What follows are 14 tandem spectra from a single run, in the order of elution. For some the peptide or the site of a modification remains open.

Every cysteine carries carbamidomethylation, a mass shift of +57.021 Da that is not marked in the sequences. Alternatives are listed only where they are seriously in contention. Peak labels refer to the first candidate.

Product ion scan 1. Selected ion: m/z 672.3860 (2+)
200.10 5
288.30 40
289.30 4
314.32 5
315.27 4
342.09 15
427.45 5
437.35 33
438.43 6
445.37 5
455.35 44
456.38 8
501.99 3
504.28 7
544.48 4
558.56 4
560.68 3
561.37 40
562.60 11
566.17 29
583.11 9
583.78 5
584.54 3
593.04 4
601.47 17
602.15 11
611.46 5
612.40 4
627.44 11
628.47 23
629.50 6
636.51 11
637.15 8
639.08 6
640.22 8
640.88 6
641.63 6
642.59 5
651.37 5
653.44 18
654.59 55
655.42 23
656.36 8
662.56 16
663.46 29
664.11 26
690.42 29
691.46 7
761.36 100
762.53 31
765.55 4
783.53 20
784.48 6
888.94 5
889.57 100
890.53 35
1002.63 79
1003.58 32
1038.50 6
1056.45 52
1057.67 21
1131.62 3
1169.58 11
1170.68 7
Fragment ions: 288.30 = y2, 314.32 = a4, 427.45 = a5, 437.35 = b5-H2O, 445.37 = y8^2, 455.35 = b5, 456.38 = b5 iso1, 501.99 = y9^2, 504.28 = y4, 561.37 = y5, 566.17 = y10^2, 601.47 = y11^2, 636.51 = b7-H2O, 637.15 = y12^2, 654.59 = b7, 655.42 = b7 iso1, 663.46 = precursor-H2O^2, 690.42 = y6, 691.46 = y6 iso1, 761.36 = y7, 762.53 = y7 iso1, 765.55 = b8-H2O, 783.53 = b8, 784.48 = b8 iso1, 889.57 = y8, 890.53 = y8 iso1, 1002.63 = y9, 1003.58 = y9 iso1, 1169.58 = b12, 1170.68 = b12 iso1
Likeliest peptide: AAAKLKAEGSEIR
Certainty: secure
Alternatives: none in contention

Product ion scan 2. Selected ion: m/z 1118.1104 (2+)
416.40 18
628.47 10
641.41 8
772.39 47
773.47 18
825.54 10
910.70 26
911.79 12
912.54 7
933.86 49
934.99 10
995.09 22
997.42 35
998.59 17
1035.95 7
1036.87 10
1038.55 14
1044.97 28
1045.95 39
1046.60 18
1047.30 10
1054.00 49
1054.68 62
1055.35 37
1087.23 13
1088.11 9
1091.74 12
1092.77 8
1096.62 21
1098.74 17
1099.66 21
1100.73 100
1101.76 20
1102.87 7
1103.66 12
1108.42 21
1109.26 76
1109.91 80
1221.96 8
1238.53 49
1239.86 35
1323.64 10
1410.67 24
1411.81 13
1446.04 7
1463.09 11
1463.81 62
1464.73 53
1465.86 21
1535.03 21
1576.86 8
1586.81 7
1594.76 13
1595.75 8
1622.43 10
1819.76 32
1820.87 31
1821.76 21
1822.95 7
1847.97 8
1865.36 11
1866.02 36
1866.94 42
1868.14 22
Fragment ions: 416.40 = y4, 641.41 = y6, 772.39 = b8, 773.47 = b8 iso1, 825.54 = y8, 910.70 = b18^2, 933.86 = y18^2, 997.42 = b10, 998.59 = b10 iso1, 1035.95 = b21-H2O^2, 1045.95 = y20^2, 1109.26 = precursor-H2O^2, 1109.91 = precursor-NH3^2, 1238.53 = y12, 1323.64 = b13, 1410.67 = b14, 1411.81 = b14 iso1, 1463.81 = y14, 1464.73 = y14 iso1, 1535.03 = y15, 1576.86 = b16-H2O, 1594.76 = b16, 1595.75 = b16 iso1, 1819.76 = b18, 1820.87 = b18 iso1, 1847.97 = y18-H2O, 1866.02 = y18, 1866.94 = y18 iso1
Likeliest peptide: SGPKPFSAPKPQTSPSPKPATK
Certainty: probable
Alternatives: none in contention

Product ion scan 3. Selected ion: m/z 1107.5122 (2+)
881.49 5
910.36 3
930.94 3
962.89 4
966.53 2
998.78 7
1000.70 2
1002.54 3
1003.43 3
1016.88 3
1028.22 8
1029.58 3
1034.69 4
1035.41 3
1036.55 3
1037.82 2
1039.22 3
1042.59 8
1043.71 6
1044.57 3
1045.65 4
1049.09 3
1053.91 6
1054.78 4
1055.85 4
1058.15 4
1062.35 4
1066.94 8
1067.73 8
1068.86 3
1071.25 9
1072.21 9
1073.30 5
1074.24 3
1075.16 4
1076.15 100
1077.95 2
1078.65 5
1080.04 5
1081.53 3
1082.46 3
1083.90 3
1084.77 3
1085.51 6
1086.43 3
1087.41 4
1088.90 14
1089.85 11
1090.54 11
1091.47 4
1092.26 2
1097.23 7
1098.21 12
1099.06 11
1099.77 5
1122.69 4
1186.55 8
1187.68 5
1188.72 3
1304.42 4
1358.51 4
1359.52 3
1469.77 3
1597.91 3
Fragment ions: 910.36 = y8, 1098.21 = precursor-H2O^2, 1186.55 = y10, 1187.68 = y10 iso1, 1304.42 = b11
Likeliest peptide: FAAYFQQGDM[Oxidation]ESNGKYITK
Certainty: probable
Alternatives: none in contention

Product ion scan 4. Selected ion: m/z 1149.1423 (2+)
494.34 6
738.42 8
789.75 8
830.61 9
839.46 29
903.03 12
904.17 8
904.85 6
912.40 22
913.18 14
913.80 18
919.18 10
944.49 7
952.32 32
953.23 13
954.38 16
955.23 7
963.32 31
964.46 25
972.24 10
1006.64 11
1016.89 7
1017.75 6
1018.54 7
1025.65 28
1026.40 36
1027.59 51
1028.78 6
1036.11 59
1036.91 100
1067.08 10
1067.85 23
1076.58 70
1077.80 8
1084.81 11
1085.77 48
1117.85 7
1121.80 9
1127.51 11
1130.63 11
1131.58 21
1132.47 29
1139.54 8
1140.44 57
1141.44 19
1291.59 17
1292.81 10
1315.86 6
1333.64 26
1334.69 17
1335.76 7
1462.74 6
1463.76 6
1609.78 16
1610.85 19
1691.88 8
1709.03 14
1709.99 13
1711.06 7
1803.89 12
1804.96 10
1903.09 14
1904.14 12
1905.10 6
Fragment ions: 494.34 = y4, 919.18 = y16^2, 952.32 = b17^2, 964.46 = b8, 1006.64 = y9, 1025.65 = b18^2, 1036.11 = y18^2, 1076.58 = b19^2, 1140.44 = precursor-H2O^2, 1291.59 = b11, 1333.64 = y12, 1334.69 = y12 iso1, 1462.74 = y13, 1463.76 = y13 iso1, 1609.78 = y14, 1610.85 = y14 iso1, 1691.88 = y15-NH3, 1709.03 = y15, 1709.99 = y15 iso1, 1803.89 = b16, 1804.96 = b16 iso1, 1903.09 = b17, 1904.14 = b17 iso1
Likeliest peptide: LLPHKVFEGNRPTNSIVFTK
Certainty: secure
Alternatives: none in contention

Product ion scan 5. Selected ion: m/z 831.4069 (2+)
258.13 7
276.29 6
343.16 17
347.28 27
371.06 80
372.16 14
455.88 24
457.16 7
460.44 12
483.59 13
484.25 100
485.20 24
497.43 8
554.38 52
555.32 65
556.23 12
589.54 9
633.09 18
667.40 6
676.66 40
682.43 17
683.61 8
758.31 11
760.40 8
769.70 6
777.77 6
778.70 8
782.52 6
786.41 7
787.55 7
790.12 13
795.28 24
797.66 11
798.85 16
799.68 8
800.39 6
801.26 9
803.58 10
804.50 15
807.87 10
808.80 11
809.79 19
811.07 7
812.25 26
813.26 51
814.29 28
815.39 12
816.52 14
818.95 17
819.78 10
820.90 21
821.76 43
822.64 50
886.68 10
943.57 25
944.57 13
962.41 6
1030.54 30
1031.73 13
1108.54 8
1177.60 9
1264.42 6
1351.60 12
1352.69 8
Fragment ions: 457.16 = a4, 485.20 = b4, 497.43 = y4, 554.38 = y5, 589.54 = y11^2, 633.09 = y12^2, 667.40 = y13-H2O^2, 676.66 = y13^2, 682.43 = y6, 683.61 = y6 iso1, 758.31 = b7-H2O, 822.64 = precursor-H2O^2, 943.57 = y9, 944.57 = y9 iso1, 962.41 = b9-H2O, 1030.54 = y10, 1031.73 = y10 iso1, 1108.54 = b10, 1177.60 = y11, 1351.60 = y13, 1352.69 = y13 iso1
Likeliest peptide: FYSSFSGGFKGPQPR
Certainty: secure
Alternatives: none in contention

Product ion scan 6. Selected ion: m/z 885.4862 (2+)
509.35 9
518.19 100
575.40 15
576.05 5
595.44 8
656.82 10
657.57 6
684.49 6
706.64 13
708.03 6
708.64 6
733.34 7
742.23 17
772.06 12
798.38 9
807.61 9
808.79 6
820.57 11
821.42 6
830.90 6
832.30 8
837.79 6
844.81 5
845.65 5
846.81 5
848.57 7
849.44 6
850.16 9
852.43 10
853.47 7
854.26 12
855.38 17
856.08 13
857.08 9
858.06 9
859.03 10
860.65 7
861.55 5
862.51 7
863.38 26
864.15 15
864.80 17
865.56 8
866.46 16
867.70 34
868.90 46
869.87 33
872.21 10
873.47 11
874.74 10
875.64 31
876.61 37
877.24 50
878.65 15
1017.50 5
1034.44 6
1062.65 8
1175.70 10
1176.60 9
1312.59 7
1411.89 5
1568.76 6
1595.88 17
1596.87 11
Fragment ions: 518.19 = y9^2, 575.40 = y10^2, 595.44 = y5, 656.82 = b11^2, 706.64 = b12^2, 708.64 = y6, 772.06 = y13^2, 798.38 = b14^2, 807.61 = y7, 808.79 = y7 iso1, 860.65 = y8-H2O, 876.61 = precursor-H2O^2, 878.65 = y8, 1017.50 = y9-NH3, 1062.65 = b9, 1175.70 = b10, 1176.60 = b10 iso1, 1312.59 = b11, 1411.89 = b12, 1595.88 = b14, 1596.87 = b14 iso1
Likeliest peptide: INYTEDRAVLHVALR
Certainty: secure
Alternatives: none in contention

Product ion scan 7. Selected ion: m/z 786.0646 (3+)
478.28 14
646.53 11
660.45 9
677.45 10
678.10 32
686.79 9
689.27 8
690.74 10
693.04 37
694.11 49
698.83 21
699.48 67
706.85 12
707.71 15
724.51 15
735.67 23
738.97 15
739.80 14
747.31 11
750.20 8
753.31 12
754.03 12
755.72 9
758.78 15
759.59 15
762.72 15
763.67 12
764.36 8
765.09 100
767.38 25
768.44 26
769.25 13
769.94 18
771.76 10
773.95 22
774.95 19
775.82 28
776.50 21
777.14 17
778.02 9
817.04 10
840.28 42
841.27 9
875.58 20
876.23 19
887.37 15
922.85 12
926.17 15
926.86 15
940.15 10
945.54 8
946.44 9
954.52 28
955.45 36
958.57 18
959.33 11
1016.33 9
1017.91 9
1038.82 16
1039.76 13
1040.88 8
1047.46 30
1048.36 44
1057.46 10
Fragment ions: 478.28 = y4, 646.53 = y11^2, 678.10 = b6, 724.51 = y6, 735.67 = b14^2, 738.97 = y13^2, 817.04 = b15^2, 840.28 = y15^2, 875.58 = y16^2, 887.37 = y7, 926.17 = y17^2, 940.15 = b17^2, 954.52 = y18^2, 958.57 = y8, 1047.46 = y19^2 or b10-H2O, 1057.46 = y9
Likeliest peptide: VYWGTATTGKPHVAYFVPM[Oxidation]SK
Certainty: secure
Alternatives: none in contention

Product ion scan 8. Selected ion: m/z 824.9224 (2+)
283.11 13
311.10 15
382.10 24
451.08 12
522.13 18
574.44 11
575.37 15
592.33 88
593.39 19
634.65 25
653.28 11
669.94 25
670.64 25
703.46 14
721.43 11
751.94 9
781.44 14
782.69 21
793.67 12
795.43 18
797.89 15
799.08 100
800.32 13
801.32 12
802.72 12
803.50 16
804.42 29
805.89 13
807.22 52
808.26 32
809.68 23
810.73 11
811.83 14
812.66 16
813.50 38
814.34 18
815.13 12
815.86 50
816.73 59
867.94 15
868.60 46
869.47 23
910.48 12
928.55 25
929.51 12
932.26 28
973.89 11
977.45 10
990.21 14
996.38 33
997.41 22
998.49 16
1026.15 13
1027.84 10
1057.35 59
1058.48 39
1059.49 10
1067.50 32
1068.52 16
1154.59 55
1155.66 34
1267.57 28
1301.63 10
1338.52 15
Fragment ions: 283.11 = a2, 311.10 = b2, 382.10 = b3, 592.33 = y5, 593.39 = y5 iso1, 634.65 = y11^2, 653.28 = b6, 669.94 = y12^2, 721.43 = y6, 781.44 = b7, 815.86 = precursor-H2O^2, 816.73 = precursor-NH3^2, 868.60 = y7, 869.47 = y7 iso1, 910.48 = b8-H2O, 928.55 = b8, 929.51 = b8 iso1, 996.38 = y8, 997.41 = y8 iso1, 1057.35 = b9, 1058.48 = b9 iso1, 1067.50 = y9, 1068.52 = y9 iso1, 1154.59 = y10, 1155.66 = y10 iso1, 1267.57 = y11, 1301.63 = b11, 1338.52 = y12
Likeliest peptide: FYALSAKFEPFSNK
Certainty: secure
Alternatives: none in contention

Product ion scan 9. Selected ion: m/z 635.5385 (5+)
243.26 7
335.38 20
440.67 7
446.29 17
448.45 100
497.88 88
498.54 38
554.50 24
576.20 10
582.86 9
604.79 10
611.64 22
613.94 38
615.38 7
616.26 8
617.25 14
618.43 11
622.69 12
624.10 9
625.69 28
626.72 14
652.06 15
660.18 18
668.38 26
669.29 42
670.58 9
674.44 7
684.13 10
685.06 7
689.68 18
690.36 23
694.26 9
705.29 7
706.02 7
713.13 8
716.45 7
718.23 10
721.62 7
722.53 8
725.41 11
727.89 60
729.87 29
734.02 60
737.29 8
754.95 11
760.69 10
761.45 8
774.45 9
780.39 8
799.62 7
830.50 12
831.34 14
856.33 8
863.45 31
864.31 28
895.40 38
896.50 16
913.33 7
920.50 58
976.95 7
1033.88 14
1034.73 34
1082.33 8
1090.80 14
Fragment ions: 243.26 = b2, 335.38 = y5^2, 446.29 = b7^2, 448.45 = y7^2, 497.88 = y8^2, 554.50 = y9^2, 576.20 = b13^3, 613.94 = b14^3, 616.26 = b5, 668.38 = y11^2, 669.29 = y5, 727.89 = b17^3, 760.69 = b18^3, 780.39 = y6-H2O, 863.45 = b13^2, 895.40 = y7, 896.50 = y7 iso1, 920.50 = b14^2, 976.95 = b15^2, 1090.80 = b17^2
Likeliest peptide: NQLFLFKDEKYWLINNLVPEPHYPR
Certainty: secure
Alternatives: none in contention

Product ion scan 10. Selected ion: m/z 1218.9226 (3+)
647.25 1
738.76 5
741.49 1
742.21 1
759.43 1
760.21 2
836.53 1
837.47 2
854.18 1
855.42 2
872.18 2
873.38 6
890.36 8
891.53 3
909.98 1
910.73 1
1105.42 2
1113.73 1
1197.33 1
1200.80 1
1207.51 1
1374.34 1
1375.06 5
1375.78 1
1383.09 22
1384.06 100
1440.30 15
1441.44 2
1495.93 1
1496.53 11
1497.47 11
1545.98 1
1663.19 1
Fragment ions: 738.76 = y12^2, 873.38 = b8-NH3, 890.36 = b8, 891.53 = b8 iso1, 1383.09 = y24^2, 1496.53 = y26^2
Likeliest peptide: SSEM[Oxidation]NVLIPTEGGDFNEFPVPEQFKTLWNGQK
Certainty: uncertain
Alternatives: none in contention

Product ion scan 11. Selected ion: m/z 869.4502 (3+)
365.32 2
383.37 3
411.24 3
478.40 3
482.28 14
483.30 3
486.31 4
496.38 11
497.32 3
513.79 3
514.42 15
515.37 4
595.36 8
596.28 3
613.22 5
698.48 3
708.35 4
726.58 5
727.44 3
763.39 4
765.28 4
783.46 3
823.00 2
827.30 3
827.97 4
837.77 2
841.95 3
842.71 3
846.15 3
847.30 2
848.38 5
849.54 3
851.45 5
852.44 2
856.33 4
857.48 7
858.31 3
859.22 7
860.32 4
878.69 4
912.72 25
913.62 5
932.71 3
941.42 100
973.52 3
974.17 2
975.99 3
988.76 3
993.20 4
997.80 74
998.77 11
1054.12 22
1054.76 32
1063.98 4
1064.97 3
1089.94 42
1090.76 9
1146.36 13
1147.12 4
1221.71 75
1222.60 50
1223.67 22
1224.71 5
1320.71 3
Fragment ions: 411.24 = b4-H2O, 482.28 = b5-H2O, 483.30 = b5-H2O iso1, 595.36 = b6-H2O, 596.28 = b6-H2O iso1, 613.22 = b6, 708.35 = b7-H2O, 783.46 = b8, 912.72 = y15^2, 941.42 = y16^2, 997.80 = y17^2, 1054.12 = y18^2, 1089.94 = y19^2, 1146.36 = y20^2, 1221.71 = b22-H2O^2
Likeliest peptide: EGEIAILGGIEEESDKLWNFTKK
Certainty: probable
Alternatives: none in contention

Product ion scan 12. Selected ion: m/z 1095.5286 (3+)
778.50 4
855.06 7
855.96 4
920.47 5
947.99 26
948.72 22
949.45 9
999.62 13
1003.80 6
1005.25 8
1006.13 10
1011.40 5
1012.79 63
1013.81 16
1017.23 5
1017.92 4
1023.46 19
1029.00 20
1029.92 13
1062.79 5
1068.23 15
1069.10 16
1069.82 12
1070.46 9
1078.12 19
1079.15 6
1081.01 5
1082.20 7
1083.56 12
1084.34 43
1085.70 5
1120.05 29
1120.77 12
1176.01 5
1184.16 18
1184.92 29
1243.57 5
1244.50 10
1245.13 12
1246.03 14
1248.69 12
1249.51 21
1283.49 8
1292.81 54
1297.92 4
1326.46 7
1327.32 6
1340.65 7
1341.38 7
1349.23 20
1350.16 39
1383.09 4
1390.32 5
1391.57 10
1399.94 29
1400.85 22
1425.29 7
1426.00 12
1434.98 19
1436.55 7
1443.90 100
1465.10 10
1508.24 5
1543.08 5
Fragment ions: 855.06 = y15^2, 947.99 = y17^2, 1005.25 = y27^3, 1012.79 = y18^2, 1029.00 = y28^3, 1069.10 = y19^2, 1120.05 = y20^2, 1184.16 = y21^2, 1243.57 = b12-H2O, 1244.50 = b12-NH3, 1246.03 = b24^2, 1248.69 = y22^2, 1349.23 = y24^2, 1399.94 = y25^2, 1425.29 = b27^2, 1543.08 = y28^2
Likeliest peptide: VTAQSTNSEETIEGEFNTVLLAVGRDSCTR
Certainty: probable
Alternatives: none in contention

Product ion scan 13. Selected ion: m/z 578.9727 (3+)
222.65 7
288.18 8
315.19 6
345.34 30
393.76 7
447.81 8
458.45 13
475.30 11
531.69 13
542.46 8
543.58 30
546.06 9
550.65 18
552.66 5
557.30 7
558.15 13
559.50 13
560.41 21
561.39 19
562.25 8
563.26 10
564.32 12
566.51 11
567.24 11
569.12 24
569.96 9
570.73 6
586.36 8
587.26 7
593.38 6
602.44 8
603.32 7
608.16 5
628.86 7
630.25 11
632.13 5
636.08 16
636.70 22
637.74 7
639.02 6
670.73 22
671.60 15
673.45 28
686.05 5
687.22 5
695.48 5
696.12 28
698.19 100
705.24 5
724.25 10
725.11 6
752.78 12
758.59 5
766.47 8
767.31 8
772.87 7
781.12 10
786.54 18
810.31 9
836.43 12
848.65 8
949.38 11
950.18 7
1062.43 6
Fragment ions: 393.76 = y6^2, 458.45 = y7^2, 475.30 = b8^2, 531.69 = b9^2 or y8^2, 673.45 = y5, 786.54 = y6, 949.38 = b8, 1062.43 = b9
Likeliest peptide: TVTEQNM[Oxidation]EIEKLRK
Certainty: probable
Alternatives: none in contention

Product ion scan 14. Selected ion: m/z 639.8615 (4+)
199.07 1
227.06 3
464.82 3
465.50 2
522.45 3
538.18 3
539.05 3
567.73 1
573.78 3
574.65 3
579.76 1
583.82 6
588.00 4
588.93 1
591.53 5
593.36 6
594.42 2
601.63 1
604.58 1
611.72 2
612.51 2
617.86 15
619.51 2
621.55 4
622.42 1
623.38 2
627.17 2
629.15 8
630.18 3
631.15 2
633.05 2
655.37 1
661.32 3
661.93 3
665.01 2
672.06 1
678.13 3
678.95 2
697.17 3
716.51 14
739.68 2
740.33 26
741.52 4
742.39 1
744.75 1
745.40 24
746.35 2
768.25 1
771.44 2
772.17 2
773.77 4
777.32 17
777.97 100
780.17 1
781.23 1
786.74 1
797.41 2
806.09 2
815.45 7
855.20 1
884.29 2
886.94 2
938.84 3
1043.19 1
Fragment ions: 227.06 = b2, 629.15 = y17^3, 716.51 = y19^3
Likeliest peptide: ILLANFLAQTEALMKGKLPEEAR
Certainty: secure
Alternatives: none in contention

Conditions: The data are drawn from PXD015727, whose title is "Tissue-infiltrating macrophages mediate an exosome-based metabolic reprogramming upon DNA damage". Sample organism: Mus musculus. Proteins were cut into peptides with trypsin. The instrument was LTQ Orbitrap. MS2 resolution: low (0.5 m/z tolerance).